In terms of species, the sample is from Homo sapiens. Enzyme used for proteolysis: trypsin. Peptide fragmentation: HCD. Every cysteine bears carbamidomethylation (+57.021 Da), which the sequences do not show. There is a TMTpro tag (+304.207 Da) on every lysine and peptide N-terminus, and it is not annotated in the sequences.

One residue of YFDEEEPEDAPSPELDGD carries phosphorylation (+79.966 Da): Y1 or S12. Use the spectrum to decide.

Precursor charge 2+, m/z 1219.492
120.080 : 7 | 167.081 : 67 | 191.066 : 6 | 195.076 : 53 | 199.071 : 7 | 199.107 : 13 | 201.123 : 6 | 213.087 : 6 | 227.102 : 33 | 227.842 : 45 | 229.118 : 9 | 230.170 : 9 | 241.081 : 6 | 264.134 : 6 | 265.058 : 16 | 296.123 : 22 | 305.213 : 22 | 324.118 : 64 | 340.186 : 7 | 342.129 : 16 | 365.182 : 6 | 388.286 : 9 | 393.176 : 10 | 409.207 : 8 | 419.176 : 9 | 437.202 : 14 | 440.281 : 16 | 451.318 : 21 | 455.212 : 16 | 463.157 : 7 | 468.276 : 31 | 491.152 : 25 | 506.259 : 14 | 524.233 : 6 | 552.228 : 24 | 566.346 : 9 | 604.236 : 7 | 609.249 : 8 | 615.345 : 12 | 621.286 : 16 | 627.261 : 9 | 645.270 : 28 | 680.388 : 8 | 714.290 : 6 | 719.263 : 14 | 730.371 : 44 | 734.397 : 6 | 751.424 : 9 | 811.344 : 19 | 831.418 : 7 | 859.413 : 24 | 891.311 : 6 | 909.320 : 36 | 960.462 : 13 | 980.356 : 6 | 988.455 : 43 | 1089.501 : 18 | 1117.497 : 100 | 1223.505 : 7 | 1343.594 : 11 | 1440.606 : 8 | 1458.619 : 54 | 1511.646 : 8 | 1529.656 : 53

It is S12, and not Y1, that fits b6 at 1117.497, b9 at 1458.619 and b10 at 1529.656. The site is S12: YFDEEEPEDAPS[+79.9663]PELDGD.

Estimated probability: 99%
Peak labels: 120.080: imm F; 191.066: y2; 199.107: int(EP-CO); 201.123: int(LD-CO); 227.102: int(EP); 229.118: int(LD); 265.058: int(PS[+79.9663]); 305.213: whole tag; 324.118: int(PED-H2O); 340.186: int(PEL); 342.129: int(PED); 419.176: y4; 440.281: a1; 455.212: int(PELD); 468.276: b1; 491.152: int(PS[+79.9663]PE); 604.236: int(PS[+79.9663]PEL); 615.345: b2; 627.261: y6-H2O; 645.270: y6; 714.290: y7-H3PO4; 719.263: int(PS[+79.9663]PELD); 730.371: b3; 811.344: y8-H3PO4; 831.418: a4; 859.413: b4; 891.311: y8-H2O; 909.320: y8; 960.462: a5; 980.356: y9; 988.455: b5; 1089.501: a6; 1117.497: b6; 1223.505: y12-H3PO4; 1343.594: b8; 1440.606: b9-H2O; 1458.619: b9; 1511.646: b10-H2O; 1529.656: b10